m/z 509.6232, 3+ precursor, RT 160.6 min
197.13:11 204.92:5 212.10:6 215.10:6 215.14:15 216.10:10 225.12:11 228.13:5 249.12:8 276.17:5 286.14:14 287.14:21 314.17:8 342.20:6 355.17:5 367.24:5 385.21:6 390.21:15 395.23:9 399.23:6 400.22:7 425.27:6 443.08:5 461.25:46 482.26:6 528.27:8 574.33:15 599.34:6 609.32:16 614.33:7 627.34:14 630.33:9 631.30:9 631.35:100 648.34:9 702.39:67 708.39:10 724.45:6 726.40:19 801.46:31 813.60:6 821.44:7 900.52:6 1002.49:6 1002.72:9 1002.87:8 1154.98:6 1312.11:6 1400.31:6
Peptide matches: {"ELGLDVVVAGLANTR": "99%"}
Chemical formula: C66H115N19O22 | Matched intensity: 76% | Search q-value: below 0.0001 | Source protein: Aspartokinase/homoserine dehydrogenase (CT2030, Q8KAX1) | Residues: 494-508 | Organism: Chlorobaculum tepidum | Observed mass: 1525.848 Da | Residues whose order the peaks leave open: E1-D5, T14-R15
Peaks accounted for:
215.10: DV internal
215.14: a2+
216.10: NT internal
225.12: b2-H2O+
228.13: VAG internal
276.17: y2+
286.14: GLD internal
287.14: ANT internal
314.17: DVV internal
385.21: GLDV internal
390.21: y3+
395.23: b4-H2O+
399.23: LGLD internal
400.22: LANT internal
461.25: y4+
528.27: b5+
574.33: y5+
599.34: a6+
609.32: b6-H2O+
614.33: y6-NH3+
627.34: b6+
631.35: y6+
702.39: y7+
708.39: b7-H2O+
726.40: b7+
801.46: y8+
900.52: y9+

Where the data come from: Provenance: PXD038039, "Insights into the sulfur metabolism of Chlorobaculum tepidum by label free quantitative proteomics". Species of origin: Chlorobaculum tepidum TLS. The sample: material: whole cell lysate; time: 40 hours post incubation. The digest was prepared with trypsin. Fragmentation technique: HCD.